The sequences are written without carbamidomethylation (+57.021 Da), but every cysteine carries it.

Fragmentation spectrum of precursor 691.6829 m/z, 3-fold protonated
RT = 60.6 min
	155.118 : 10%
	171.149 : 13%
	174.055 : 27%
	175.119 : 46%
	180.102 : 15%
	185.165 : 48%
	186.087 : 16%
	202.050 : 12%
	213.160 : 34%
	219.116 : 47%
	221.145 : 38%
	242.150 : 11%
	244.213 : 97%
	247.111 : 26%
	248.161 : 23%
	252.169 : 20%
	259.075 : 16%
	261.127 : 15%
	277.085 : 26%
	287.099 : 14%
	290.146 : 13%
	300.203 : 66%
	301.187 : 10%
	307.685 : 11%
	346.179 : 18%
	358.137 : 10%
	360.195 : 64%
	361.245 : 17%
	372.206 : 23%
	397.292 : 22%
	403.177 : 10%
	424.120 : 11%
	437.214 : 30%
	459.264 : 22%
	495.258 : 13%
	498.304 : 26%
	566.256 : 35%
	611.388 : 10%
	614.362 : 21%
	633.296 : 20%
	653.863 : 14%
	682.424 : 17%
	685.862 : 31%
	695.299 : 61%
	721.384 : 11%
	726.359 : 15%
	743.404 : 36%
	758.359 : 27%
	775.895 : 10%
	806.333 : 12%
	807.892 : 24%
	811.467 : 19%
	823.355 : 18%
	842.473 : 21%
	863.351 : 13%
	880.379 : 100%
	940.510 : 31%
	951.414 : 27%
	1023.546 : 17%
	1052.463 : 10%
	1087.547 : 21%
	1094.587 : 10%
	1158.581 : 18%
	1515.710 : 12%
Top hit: VLM[+15.9949]VVGGGDAAM[+15.9949]EEALHLTK [99%]
Molecular formula: C88H149N23O30S2
Error: -0.6 ppm
Explained intensity: 31%
Stretches of unproven order: V1-L2, G6-A10, T19-K20
Interpreted peaks:
248.16,y2
361.25,y3
498.30,y4
611.39,y5
682.42,y6
811.47,y7
940.51,y8
1087.55,y9
1158.58,y10
1515.71,y15
758.36,y15^2
807.89,y16^2
213.16,b2
360.20,b3
459.26,b4
1023.55,y9-CH4SO
1094.59,y10-CH4SO
726.36,y15-CH4SO^2
775.90,y16-CH4SO^2
185.17,a2
287.10,GGGD internal
346.18,M[+15.9949]VV internal

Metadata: The sample under study is from Entamoeba histolytica HM-1:IMSS. Conditions of this sample: strain: HM-1:IMSS; material: trophozoites; genotype: HA-EhRacM overexpression; treatment: DSP crosslinking; medium: BIS medium; extract: anti-HA co-immunoprecipitation eluate. Proteins were proteolysed with trypsin. Mass spectrometer: Orbitrap Fusion Lumos.